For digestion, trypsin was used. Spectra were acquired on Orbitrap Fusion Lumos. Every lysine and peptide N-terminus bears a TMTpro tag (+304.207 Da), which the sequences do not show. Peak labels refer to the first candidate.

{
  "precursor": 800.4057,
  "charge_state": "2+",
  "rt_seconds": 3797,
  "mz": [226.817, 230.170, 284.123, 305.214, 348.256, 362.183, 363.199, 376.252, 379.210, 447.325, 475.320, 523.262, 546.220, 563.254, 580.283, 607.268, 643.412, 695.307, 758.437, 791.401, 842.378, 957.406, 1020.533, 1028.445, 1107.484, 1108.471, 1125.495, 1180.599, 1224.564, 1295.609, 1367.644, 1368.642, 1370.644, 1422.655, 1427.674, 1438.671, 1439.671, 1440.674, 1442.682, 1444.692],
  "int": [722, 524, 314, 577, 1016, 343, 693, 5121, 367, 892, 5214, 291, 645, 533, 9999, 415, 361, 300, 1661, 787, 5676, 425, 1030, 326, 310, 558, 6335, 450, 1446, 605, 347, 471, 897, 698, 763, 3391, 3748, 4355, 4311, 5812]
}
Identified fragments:
  379.210 y3 +FGR
  523.262 y5 +GS
  580.283 y6 +G
  695.307 y7 +N[Deamidated]
  842.378 y8 +F
  957.406 y9 +D
  1028.445 y10 +A
  1125.495 y11 +P
  563.254 y11^2
  1224.564 y12 +V
  376.252 b1 +A
  475.320 b2 +V
  643.412 b4 +PA
  758.437 b5 +D
  1020.533 b7 +FN[Deamidated]
  362.183 y3-17
  1107.484 y11-18
  1108.471 y11-17
  348.256 a1
  447.325 a2
  791.401 parent-18^2
  284.123 internal PAD
  546.220 internal PADFN[Deamidated]
  305.214 intact tag
Best match: AVPADFN[Deamidated]GGSFGR
P(correct): 99%
Modified residues: deamidation on N7
Formula: C65[13C]7H107N17[15N]2O22
Error: -2.8 ppm
Explained intensity: 61%
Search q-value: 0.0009
Precursor neutral mass: 1598.797 Da
Order not shown by the fragments: G9-S10, F11-R13